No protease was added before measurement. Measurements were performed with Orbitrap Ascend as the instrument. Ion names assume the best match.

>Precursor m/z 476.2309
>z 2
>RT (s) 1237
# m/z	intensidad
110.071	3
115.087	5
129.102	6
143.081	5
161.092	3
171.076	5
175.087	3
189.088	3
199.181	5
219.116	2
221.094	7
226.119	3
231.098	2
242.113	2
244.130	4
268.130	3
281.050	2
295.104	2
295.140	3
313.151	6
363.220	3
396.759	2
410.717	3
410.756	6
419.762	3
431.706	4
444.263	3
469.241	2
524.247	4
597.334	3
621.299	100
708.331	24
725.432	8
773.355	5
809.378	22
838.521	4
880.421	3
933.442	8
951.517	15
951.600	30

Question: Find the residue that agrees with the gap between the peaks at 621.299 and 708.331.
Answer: The step is 87.032; serine (S) has residue mass 87.032 and matches it.

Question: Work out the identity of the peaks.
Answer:
m/z 524.247: y4
m/z 621.299: y5 +P
m/z 708.331: y6 +S
m/z 809.378: y7 +T
m/z 880.421: y8 +A
m/z 143.081: b2 +AA
m/z 244.130: b3 +T
m/z 431.706: y8-H2O++
m/z 226.119: b3-H2O
m/z 313.151: b4-H2O
m/z 115.087: a2
m/z 161.092: internal TS-CO
m/z 171.076: internal TS-H2O
m/z 189.088: internal TS
m/z 242.113: internal SPG

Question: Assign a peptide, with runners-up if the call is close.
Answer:
1) AATSPGREY - very strong, 99%

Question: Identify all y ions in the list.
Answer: y4, y5, y6, y7 and y8.

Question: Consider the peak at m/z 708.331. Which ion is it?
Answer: m/z 708.331 = y6; the last 6 residues (SPGREY), charge 1+.